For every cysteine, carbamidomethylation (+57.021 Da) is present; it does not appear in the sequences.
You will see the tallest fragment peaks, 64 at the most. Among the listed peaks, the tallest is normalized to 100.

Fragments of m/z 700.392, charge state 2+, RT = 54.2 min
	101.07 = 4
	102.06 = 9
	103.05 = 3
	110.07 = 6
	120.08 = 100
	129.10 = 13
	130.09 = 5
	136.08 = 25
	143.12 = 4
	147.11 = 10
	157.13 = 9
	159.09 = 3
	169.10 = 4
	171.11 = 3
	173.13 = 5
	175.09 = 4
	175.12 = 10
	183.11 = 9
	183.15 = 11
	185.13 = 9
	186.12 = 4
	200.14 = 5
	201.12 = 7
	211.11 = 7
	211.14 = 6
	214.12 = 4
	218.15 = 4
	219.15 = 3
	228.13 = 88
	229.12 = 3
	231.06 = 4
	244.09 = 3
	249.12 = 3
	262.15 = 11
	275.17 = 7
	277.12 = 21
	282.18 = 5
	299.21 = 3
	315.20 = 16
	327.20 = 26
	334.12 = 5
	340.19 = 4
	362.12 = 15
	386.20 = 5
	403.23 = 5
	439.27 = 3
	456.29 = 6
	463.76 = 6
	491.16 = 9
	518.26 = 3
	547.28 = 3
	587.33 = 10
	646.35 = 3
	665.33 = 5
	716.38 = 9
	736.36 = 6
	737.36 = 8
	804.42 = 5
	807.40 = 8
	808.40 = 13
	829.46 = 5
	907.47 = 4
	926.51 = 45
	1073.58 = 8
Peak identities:
175.12: y1+ +R
456.29: y4+ +PAL
587.33: y5+ +M
716.38: y6+ +E
829.46: y7+ +I
926.51: y8+ +P
463.76: y8++
1073.58: y9+ +F
228.13: b2+ +LN
327.20: b3+ +V
439.27: y4-NH3+
211.11: b2-NH3+
200.14: a2+
299.21: a3+
157.13: AL-CO internal
169.10: PA internal
183.15: PI-CO internal
185.13: AL internal
186.12: NV-CO internal
211.14: PI internal
214.12: NV internal
282.18: PAL internal
340.19: PIE internal
102.06: Imm-E
120.08: Imm-F
Likeliest peptide: LNVFPIEMPALR
Conf.: confident
Not ruled out: none close
Intensity explained: 59%; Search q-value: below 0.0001; Taxon: Aliivibrio salmonicida; Residues the ladder does not order: L1-N2, P9-L11

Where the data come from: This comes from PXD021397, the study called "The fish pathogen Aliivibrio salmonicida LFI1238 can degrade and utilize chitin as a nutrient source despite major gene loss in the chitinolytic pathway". Sample source (organism): Aliivibrio salmonicida LFI1238. Sample details: strain: LFI1238; medium: minimal medium with 1% beta-chitin as sole carbon source; time: mid-exponential phase. The peptides result from digestion with trypsin. The instrument in this experiment was Q Exactive; ions were fragmented by HCD.